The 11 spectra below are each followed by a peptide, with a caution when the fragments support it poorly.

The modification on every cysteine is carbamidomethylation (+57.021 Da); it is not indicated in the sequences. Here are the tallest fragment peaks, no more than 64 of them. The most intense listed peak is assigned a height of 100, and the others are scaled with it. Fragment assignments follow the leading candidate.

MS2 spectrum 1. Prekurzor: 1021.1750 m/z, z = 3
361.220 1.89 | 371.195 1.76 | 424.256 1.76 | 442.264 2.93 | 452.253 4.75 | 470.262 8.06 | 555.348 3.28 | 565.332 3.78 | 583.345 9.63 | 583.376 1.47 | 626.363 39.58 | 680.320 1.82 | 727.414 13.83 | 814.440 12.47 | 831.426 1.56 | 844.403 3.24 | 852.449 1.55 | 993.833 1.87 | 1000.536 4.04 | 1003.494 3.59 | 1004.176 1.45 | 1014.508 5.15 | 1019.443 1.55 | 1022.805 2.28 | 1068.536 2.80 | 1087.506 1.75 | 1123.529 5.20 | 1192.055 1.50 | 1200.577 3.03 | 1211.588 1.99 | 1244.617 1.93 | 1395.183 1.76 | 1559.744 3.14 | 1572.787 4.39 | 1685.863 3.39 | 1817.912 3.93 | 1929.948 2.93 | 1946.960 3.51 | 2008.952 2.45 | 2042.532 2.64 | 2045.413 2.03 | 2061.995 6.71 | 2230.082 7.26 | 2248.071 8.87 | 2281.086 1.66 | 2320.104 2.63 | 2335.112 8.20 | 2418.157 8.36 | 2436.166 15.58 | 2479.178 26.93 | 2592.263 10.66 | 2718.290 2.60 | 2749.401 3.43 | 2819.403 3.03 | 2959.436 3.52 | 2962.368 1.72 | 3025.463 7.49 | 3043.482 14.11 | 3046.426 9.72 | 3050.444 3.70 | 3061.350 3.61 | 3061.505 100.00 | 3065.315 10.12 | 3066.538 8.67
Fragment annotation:
mz,ion
361.220,y(3) +SVR
626.363,y(6) +PPA
727.414,y(7) +T
814.440,y(8) +S
1000.536,y(9) +W
844.403,y(15)²⁺
2479.178,y(22)
2592.263,y(23) +L
2819.403,y(26) +AGV
371.195,b(4)
470.262,b(5) +V
583.345,b(6) +L
852.449,b(16)²⁺
1817.912,b(17) +N
1946.960,b(18) +E
2061.995,b(19) +D
2248.071,b(20) +W
2335.112,b(21) +S
2436.166,b(22) +T
452.253,b(5)-H2O
565.332,b(6)-H2O
1572.787,b(15)-H2O
1685.863,b(16)-H2O
1929.948,b(18)-NH3
2230.082,b(20)-H2O
2418.157,b(22)-H2O
442.264,a(5)
555.348,a(6)
3061.505,prec
Ranking:
#1 ELAGVLPQVHGSWESLNEDWSTPPASVR [0.90]
Mass error: +3.0 ppm | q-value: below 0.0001

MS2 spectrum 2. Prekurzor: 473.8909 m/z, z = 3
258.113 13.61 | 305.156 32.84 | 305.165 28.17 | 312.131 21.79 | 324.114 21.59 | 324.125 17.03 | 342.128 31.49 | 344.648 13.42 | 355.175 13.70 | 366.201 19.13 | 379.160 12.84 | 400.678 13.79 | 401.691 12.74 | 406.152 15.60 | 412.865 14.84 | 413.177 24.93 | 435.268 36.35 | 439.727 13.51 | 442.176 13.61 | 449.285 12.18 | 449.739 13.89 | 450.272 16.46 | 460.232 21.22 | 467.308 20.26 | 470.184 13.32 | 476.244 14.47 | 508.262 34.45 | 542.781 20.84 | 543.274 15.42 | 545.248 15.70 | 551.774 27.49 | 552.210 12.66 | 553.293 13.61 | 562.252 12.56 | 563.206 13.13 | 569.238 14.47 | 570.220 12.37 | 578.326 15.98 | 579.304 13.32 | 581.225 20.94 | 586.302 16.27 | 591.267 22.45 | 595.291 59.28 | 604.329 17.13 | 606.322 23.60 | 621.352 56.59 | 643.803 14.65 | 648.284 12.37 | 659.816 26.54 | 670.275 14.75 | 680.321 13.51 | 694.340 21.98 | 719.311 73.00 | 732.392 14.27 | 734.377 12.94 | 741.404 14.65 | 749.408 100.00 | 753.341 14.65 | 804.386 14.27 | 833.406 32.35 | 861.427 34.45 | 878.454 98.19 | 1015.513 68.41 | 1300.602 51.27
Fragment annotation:
mz,ion
435.268,y(3) +LFR
621.352,y(4) +W
749.408,y(5) +Q
878.454,y(6) +E
439.727,y(6)²⁺
1015.513,y(7) +H
508.262,y(7)²⁺
551.774,y(8)²⁺ +S
595.291,y(9)²⁺ +S
659.816,y(10)²⁺ +E
305.165,y(2)-NH3
604.329,y(4)-NH3
732.392,y(5)-NH3
861.427,y(6)-NH3
1300.602,y(10)-H2O
312.131,internal SSH
Ranking:
#1 TESSHEQWLFR [0.99]
Mass error: -4.9 ppm | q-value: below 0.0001

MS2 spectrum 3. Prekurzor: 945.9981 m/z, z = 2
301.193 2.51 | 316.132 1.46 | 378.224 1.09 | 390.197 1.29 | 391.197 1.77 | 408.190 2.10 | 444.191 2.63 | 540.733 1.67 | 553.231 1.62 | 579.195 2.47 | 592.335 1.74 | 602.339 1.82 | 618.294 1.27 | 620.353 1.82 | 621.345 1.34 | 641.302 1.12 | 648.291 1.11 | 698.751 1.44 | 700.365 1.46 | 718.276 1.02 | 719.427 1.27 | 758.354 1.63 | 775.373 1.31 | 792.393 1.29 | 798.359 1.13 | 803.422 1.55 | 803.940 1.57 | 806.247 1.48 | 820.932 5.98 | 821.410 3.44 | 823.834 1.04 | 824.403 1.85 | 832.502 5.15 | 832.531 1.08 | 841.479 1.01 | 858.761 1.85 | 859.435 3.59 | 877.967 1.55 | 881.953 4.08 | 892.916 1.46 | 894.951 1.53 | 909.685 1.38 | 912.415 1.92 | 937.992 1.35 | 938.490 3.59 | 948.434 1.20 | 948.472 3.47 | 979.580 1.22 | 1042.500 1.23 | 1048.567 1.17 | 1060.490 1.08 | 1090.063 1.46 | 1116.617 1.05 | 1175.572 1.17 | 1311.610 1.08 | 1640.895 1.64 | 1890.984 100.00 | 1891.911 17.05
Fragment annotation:
mz,ion
390.197,y(4)
775.373,y(8)
912.415,y(9) +H
820.932,y(15)²⁺
620.353,b(5)
719.427,b(6) +V
832.502,b(7) +L
979.580,b(8) +F
1116.617,b(9) +H
602.339,b(5)-H2O
1890.984,prec
Ranking:
#1 HIQQIVLFHQAGEEGGK [0.90]
Mass error: +3.6 ppm | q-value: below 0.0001

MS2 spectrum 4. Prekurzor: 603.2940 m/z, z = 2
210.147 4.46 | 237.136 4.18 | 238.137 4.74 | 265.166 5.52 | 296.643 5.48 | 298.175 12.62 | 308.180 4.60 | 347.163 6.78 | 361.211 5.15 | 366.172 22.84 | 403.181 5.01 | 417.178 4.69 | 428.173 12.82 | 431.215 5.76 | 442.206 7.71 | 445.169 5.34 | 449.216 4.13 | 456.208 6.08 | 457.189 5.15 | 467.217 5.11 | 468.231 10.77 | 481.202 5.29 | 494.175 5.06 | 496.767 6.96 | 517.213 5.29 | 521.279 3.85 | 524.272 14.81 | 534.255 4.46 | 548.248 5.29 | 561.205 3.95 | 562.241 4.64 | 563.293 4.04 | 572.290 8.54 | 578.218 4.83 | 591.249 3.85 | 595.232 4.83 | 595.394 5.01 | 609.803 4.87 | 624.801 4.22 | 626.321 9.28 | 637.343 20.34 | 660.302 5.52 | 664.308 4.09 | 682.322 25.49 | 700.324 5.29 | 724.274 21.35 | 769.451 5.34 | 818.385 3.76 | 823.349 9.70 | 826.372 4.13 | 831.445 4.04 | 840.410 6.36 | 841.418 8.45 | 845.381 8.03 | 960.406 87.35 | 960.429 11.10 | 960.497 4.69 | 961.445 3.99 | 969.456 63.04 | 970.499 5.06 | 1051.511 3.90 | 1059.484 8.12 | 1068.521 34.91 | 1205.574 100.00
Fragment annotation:
mz,ion
361.211,y(3) +DVK
524.272,y(4) +Y
840.410,y(7) +TNT
969.456,y(8) +E
1068.521,y(9) +V
237.136,b(2) +HV
366.172,b(3) +E
467.217,b(4) +T
682.322,b(6) +NT
845.381,b(7) +Y
960.406,b(8) +D
1059.484,b(9) +V
1051.511,y(9)-NH3
449.216,b(4)-H2O
664.308,b(6)-H2O
1205.574,prec
Ranking:
#1 HVETNTYDVK [0.99]
Mass error: +0.9 ppm | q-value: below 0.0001

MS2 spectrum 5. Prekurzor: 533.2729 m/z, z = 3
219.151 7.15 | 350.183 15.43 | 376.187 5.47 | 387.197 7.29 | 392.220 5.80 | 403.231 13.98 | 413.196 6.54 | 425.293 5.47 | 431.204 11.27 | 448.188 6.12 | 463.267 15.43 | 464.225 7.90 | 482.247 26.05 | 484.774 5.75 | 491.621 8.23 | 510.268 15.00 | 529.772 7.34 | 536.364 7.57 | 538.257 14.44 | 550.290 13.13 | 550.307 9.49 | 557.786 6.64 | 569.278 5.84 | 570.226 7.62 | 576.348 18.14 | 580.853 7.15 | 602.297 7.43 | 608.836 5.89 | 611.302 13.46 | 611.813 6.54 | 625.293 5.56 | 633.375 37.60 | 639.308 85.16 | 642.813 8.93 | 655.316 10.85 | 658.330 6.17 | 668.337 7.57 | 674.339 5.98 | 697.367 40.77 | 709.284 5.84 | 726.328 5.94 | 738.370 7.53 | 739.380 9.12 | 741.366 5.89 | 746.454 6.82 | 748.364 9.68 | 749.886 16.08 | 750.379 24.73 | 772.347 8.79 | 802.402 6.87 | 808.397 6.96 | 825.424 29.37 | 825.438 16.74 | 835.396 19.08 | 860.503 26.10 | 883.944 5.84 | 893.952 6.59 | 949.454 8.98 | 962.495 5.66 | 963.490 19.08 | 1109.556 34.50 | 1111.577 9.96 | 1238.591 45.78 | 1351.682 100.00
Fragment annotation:
mz,ion
403.231,y(3) +LDR
550.290,y(4) +F
697.367,y(5) +F
825.424,y(6) +Q
962.495,y(7) +H
1109.556,y(8) +F
1238.591,y(9) +E
1351.682,y(10) +L
749.886,y(11)²⁺ +F
387.197,b(6)²⁺
808.397,y(6)-NH3
741.366,y(11)-NH3²⁺
219.151,a(2)
376.187,internal FLD
413.196,internal FHQ
Ranking:
#1 VFLEFHQFFLDR [0.99]
Mass error: -7.5 ppm | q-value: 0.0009

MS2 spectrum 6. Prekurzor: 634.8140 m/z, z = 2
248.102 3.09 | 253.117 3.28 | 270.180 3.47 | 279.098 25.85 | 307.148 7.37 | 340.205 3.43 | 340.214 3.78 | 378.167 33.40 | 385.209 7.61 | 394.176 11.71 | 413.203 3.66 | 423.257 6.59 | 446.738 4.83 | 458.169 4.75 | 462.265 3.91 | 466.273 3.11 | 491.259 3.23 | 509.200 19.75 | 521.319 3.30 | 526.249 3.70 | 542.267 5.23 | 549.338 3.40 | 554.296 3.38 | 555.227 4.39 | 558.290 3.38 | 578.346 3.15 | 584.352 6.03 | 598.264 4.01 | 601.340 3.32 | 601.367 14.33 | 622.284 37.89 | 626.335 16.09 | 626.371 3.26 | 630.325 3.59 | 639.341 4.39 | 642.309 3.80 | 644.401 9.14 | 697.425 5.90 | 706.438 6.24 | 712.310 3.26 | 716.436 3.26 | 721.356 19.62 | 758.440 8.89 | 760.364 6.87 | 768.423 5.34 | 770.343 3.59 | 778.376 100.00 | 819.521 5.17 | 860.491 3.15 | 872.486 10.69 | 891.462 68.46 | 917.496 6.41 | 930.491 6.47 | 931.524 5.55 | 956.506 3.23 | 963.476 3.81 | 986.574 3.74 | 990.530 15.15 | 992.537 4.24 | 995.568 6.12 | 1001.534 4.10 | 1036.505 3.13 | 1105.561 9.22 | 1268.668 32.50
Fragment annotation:
mz,ion
307.148,y(2) +CK
394.176,y(3) +S
509.200,y(4) +D
622.284,y(5) +I
721.356,y(6) +V
778.376,y(7) +G
891.462,y(8) +L
990.530,y(9) +V
1105.561,y(10) +D
279.098,b(2) +YD
378.167,b(3) +V
491.259,b(4) +L
760.364,y(7)-H2O
270.180,internal VLG
385.209,internal DVLG
Ranking:
#1 YDVLGVIDSCK [0.99]
Mass error: +1.3 ppm | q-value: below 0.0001

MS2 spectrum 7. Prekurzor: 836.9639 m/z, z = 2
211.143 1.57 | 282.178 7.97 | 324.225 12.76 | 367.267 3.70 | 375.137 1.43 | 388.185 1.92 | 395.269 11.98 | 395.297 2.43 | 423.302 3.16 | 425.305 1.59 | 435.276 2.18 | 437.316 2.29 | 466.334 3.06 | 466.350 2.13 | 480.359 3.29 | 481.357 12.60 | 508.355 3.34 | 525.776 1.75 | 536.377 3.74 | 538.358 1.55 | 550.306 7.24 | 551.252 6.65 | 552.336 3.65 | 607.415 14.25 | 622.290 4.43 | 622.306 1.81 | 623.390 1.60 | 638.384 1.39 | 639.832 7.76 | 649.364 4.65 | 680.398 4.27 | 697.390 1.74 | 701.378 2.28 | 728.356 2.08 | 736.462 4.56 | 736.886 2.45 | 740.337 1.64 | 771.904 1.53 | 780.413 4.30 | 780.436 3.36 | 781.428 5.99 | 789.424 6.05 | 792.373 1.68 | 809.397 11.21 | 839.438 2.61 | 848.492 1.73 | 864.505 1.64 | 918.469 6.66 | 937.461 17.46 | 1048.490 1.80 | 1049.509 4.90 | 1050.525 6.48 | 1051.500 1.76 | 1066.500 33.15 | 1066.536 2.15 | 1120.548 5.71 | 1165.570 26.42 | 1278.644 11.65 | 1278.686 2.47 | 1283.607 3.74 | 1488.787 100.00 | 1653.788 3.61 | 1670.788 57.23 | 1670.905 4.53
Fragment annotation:
mz,ion
435.276,y(3) +FIR
550.306,y(4) +D
649.364,y(5) +V
809.397,y(6) +C
937.461,y(7) +Q
1066.500,y(8) +E
1165.570,y(9) +V
1278.644,y(10) +L
639.832,y(10)²⁺
1488.787,y(12) +PL
780.413,y(13)²⁺ +A
282.178,b(3) +LAP
395.269,b(4) +L
508.355,b(5) +L
607.415,b(6) +V
736.462,b(7) +E
864.505,b(8) +Q
792.373,y(6)-NH3
1048.490,y(8)-H2O
771.904,y(13)-NH3²⁺
211.143,internal PL
375.137,internal CVD
552.336,internal PLLVE
680.398,internal PLLVEQ
Ranking:
#1 LAPLLVEQCVDFIR [0.99]
Mass error: +6.8 ppm | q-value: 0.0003

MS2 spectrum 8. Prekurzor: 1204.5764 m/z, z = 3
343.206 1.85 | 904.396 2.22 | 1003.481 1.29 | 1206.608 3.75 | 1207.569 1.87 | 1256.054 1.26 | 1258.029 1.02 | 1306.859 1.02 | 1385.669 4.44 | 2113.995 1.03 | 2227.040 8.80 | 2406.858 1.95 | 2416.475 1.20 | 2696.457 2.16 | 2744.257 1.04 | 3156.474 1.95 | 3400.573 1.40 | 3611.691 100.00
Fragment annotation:
mz,ion
343.206,y(3) +PAR
904.396,y(8)
1385.669,y(12)
2227.040,b(20)
3611.691,prec
Ranking:
#1 VLEDPLTTPCGHVFCAGCVLPWVVQEGSCPAR [0.60]

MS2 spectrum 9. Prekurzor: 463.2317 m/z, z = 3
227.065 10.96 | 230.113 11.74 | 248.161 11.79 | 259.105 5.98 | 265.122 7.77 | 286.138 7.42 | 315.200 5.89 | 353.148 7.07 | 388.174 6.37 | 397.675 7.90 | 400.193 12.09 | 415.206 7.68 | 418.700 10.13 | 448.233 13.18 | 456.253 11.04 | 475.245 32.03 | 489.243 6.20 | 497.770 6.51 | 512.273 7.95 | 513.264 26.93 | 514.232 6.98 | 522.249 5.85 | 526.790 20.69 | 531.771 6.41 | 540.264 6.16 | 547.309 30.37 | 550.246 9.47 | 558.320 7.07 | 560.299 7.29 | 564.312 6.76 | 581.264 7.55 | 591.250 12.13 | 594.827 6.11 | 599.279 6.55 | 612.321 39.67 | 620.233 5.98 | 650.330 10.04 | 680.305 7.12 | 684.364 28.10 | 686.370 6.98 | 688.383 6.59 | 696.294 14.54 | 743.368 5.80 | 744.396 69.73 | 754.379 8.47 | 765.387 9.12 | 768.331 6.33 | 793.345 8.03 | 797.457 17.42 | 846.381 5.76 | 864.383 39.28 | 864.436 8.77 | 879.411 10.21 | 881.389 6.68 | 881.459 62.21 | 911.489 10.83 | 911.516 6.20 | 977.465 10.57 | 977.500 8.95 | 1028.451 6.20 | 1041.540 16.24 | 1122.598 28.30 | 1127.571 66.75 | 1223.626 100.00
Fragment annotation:
mz,ion
248.161,y(2) +TK
547.309,y(5) +DAI
684.364,y(6) +H
797.457,y(7) +L
911.489,y(8) +N
456.253,y(8)²⁺
1127.571,y(10) +SE
591.250,b(5)
514.232,b(9)²⁺
Ranking:
#1 YPSENLHDAITK [0.99]
Mass error: -3.4 ppm | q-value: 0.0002

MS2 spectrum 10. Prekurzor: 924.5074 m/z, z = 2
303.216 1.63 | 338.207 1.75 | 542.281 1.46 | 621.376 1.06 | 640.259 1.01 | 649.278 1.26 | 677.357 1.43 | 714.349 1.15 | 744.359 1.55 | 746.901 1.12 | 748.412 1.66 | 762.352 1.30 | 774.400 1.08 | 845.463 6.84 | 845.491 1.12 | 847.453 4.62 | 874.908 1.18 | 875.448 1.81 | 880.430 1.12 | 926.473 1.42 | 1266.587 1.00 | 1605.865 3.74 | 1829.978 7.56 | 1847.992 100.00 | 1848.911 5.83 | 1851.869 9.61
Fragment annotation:
mz,ion
748.412,y(6)
845.463,y(7) +P
746.901,y(13)²⁺
1605.865,y(14) +L
542.281,b(5)
762.352,b(7) +YG
875.448,b(8) +L
338.207,b(3)-H2O
744.359,b(7)-H2O
847.453,a(8)
1847.992,prec
Ranking:
#1 ELLGEYGLKPQCTVIK [0.90]
Mass error: +7.6 ppm | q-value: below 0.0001

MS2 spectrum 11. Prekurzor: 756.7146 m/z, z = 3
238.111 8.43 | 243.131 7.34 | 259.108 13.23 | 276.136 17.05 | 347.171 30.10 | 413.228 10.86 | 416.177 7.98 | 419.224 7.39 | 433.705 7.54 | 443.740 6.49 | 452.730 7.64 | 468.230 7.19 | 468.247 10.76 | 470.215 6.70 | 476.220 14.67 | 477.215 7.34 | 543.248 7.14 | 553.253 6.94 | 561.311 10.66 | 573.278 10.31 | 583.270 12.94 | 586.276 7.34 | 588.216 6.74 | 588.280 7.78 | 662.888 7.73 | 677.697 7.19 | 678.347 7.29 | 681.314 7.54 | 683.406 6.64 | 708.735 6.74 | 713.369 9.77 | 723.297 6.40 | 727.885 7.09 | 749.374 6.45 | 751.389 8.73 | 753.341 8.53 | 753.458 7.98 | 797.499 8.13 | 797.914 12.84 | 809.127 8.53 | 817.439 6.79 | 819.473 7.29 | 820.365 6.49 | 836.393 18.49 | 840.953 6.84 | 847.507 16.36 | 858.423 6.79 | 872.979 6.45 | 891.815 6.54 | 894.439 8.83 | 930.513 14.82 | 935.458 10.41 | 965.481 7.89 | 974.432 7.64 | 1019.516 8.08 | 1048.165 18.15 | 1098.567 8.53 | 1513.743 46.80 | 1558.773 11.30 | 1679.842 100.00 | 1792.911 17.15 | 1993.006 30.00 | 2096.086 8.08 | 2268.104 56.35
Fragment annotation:
mz,ion
413.228,y(3) +THR
1679.842,y(15)
1792.911,y(16) +I
1993.006,y(18) +AE
276.136,b(2) +FQ
347.171,b(3) +A
476.220,b(4) +E
894.439,y(8)-NH3
259.108,b(2)-NH3
416.177,internal AQDT
468.247,internal PELQ
Ranking:
#1 FQAEIPELQDVSALAQDTHR [0.90]
Mass error: +1.7 ppm | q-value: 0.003

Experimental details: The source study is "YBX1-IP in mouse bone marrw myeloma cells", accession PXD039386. This one is from Mus musculus. Proteins interacting with YBX1 were immunoprecipitated from total lysate of mouse bone marrow myeloma cells using a YBX1 antibody and identified by mass spectrometry. Recorded for this sample: material: bone marrow myeloma cells; treatment: immunoprecipitation with anti-YBX1 antibody; extract: YBX1 immunoprecipitate, in-gel trypsin digest. Cleaved with trypsin. The instrument was Q Exactive HF, and the fragmentation method was CID.